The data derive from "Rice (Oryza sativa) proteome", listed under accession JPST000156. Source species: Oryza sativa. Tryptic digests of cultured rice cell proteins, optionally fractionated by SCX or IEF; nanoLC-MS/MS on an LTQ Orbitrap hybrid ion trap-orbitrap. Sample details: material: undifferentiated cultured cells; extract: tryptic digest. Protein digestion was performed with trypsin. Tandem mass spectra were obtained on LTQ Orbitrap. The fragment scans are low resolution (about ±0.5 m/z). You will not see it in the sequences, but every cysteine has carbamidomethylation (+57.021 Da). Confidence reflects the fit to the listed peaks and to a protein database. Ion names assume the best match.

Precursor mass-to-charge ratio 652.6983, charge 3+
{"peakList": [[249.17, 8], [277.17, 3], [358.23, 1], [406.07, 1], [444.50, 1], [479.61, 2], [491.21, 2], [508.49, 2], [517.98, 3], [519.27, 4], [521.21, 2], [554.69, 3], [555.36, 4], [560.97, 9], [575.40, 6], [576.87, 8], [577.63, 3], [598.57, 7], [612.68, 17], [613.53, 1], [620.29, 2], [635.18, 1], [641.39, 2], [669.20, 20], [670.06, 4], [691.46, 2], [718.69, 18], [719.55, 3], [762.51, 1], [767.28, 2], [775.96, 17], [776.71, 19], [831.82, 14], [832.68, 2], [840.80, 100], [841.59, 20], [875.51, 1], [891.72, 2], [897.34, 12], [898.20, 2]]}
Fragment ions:
575.40  y4
508.49  y8 2+
576.87  y9 2+
612.68  y10 2+
669.20  y11 2+
718.69  y12 2+
775.96  y13 2+
840.80  y14 2+
560.97  y14 3+
897.34  y15 2+
598.57  y15 3+
277.17  b2
521.21  b4
891.72  b15 2+
249.17  a2
831.82  y14-H2O 2+ or y14-NH3 2+
Proposed peptide: YLEDVIAHKQAIPFRR (99%)
Mods: none | Molecular formula: C90H142N26O23 | Theoretical neutral mass: 1955.0741 Da | Intensity explained: 74% | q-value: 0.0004 | Stretches of unproven order: K9-I12, P13-R15